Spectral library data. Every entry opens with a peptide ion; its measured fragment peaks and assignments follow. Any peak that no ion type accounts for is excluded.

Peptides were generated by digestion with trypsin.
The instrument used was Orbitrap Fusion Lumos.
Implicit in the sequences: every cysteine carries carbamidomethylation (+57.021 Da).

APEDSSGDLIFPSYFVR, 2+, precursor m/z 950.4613
- 120.080 / 4.9 "immonium F"
- 141.102 / 25.9 "a2"
- 169.097 / 21.2 "b2"
- 175.119 / 14.2 "y1"
- 199.107 / 11.4 "PE-CO internal"
- 227.102 / 17.6 "PE internal"
- 260.088 / 4.9 "SGD internal"
- 298.139 / 9.9 "b3"
- 342.128 / 38.8 "PED internal"
- 413.167 / 9.0 "b4"
- 421.254 / 6.2 "y3"
- 429.161 / 9.0 "PEDS internal"
- 671.352 / 5.8 "y5"
- 751.380 / 9.2 "y6-NH3"
- 759.280 / 10.8 "b8"
- 768.401 / 100.0 "y6"
- 898.454 / 7.5 "y7-NH3"
- 915.471 / 95.1 "y7"
- 1028.548 / 56.4 "y8"
- 1141.640 / 59.1 "y9"
- 1256.678 / 6.1 "y10"
- 1313.688 / 33.0 "y11"
- 1487.748 / 23.8 "y13"
- 1602.778 / 19.4 "y14"
Conf.: confident

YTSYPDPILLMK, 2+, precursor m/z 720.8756
- 136.076 / 71.9 "immonium Y"
- 147.113 / 6.8 "y1"
- 183.149 / 6.3 "PI-CO internal"
- 185.092 / 4.1 "PD-CO internal"
- 211.144 / 7.5 "PI internal"
- 213.087 / 12.8 "PD internal"
- 237.123 / 41.5 "a2"
- 247.107 / 28.3 "b2-H2O"
- 265.118 / 25.9 "b2"
- 278.153 / 8.2 "y2"
- 310.139 / 6.4 "PDP internal"
- 324.228 / 19.8 "PIL internal"
- 326.169 / 5.1 "DPI internal"
- 334.140 / 54.3 "b3-H2O"
- 352.148 / 5.8 "b3"
- 391.237 / 13.2 "y3"
- 423.223 / 20.8 "PDPI internal"
- 437.311 / 14.5 "PILL internal"
- 439.254 / 4.7 "DPIL internal"
- 504.322 / 20.5 "y4"
- 536.307 / 25.1 "PDPIL internal"
- 649.391 / 27.3 "PDPILL internal"
- 714.457 / 70.8 "y6"
- 829.485 / 12.6 "y7"
- 926.536 / 100.0 "y8"
- 1089.601 / 8.7 "y9"
- 1176.634 / 19.9 "y10"
Conf.: confident

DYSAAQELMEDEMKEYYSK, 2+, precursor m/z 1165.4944
- 129.102 / 26.4 "y1-H2O"
- 136.076 / 30.1 "immonium Y"
- 159.076 / 14.8 "SA internal"
- 200.103 / 19.0 "AQ internal"
- 230.114 / 20.4 "SAA internal"
- 234.145 / 39.0 "y2"
- 251.102 / 90.8 "a2"
- 258.107 / 31.0 "QE internal"
- 279.097 / 48.0 "b2"
- 329.145 / 18.0 "AQE internal"
- 348.118 / 100.0 "b3-H2O"
- 366.127 / 36.2 "b3"
- 371.191 / 11.0 "QEL internal"
- 397.208 / 21.6 "y3"
- 419.154 / 76.9 "b4-H2O"
- 437.168 / 16.1 "b4"
- 490.195 / 16.8 "b5-H2O"
- 505.156 / 15.2 "MEDE internal"
- 508.203 / 30.4 "b5"
- 560.272 / 35.8 "y4"
- 671.304 / 14.2 "y5-H2O"
- 689.314 / 32.9 "y5"
- 765.307 / 20.8 "b7"
- 817.406 / 38.8 "y6"
- 948.445 / 18.6 "y7"
- 1077.491 / 24.0 "y8"
- 1192.510 / 16.9 "y9"
- 1321.555 / 36.1 "y10"
- 1452.592 / 19.5 "y11"
- 1565.682 / 17.4 "y12"
Conf.: confident